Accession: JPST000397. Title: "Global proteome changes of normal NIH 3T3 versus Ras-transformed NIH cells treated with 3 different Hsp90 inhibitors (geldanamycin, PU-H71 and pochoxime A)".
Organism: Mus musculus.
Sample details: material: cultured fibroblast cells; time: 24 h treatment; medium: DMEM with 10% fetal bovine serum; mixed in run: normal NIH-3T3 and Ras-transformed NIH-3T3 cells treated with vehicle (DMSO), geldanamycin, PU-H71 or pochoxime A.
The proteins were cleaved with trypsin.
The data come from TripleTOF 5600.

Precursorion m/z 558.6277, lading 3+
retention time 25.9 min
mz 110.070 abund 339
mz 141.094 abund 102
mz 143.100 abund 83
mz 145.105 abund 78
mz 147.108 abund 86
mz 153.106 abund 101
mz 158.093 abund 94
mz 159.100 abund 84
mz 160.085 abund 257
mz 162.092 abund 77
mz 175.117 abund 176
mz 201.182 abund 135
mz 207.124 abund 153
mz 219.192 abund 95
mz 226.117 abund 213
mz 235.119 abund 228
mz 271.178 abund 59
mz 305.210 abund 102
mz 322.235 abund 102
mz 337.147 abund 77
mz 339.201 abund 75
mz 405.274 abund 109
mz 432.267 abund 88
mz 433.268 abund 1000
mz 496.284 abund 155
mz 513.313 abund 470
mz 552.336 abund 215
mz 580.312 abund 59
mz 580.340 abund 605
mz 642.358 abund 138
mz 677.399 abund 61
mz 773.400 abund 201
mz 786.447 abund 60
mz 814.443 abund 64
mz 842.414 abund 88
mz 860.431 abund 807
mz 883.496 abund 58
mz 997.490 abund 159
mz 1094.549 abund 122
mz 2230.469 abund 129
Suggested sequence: [+304.2054]-QFPHSMEPQLR
Probability: 0.99
Alternatives: none found
Formula: C67[13C]7H116N21[15N]O20S
Error: -3.0 ppm
Intensity explained: 76%
Bond coverage: 8 of 10
Order taken from the database: P8-L10
Peak identities:
mz 110.070 abund 339 <immonium H>
mz 141.094 abund 102 <n/a>
mz 143.100 abund 83 <n/a>
mz 145.105 abund 78 <n/a>
mz 147.108 abund 86 <n/a>
mz 153.106 abund 101 <n/a>
mz 158.093 abund 94 <y1-NH3>
mz 159.100 abund 84 <n/a>
mz 160.085 abund 257 <n/a>
mz 162.092 abund 77 <n/a>
mz 175.117 abund 176 <y1>
mz 201.182 abund 135 <n/a>
mz 207.124 abund 153 <PH-CO internal>
mz 219.192 abund 95 <n/a>
mz 226.117 abund 213 <PQ internal>
mz 235.119 abund 228 <PH internal>
mz 271.178 abund 59 <y2-NH3>
mz 305.210 abund 102 <n/a>
mz 322.235 abund 102 <n/a>
mz 337.147 abund 77 <n/a>
mz 339.201 abund 75 <PQL internal>
mz 405.274 abund 109 <a1>
mz 432.267 abund 88 <n/a>
mz 433.268 abund 1000 <b1>
mz 496.284 abund 155 <y4-NH3>
mz 513.313 abund 470 <y4>
mz 552.336 abund 215 <a2>
mz 580.312 abund 59 <n/a>
mz 580.340 abund 605 <b2>
mz 642.358 abund 138 <y5>
mz 677.399 abund 61 <b3>
mz 773.400 abund 201 <y6>
mz 786.447 abund 60 <n/a>
mz 814.443 abund 64 <b4>
mz 842.414 abund 88 <y7-H2O>
mz 860.431 abund 807 <y7>
mz 883.496 abund 58 <n/a>
mz 997.490 abund 159 <y8>
mz 1094.549 abund 122 <y9>
mz 2230.469 abund 129 <n/a>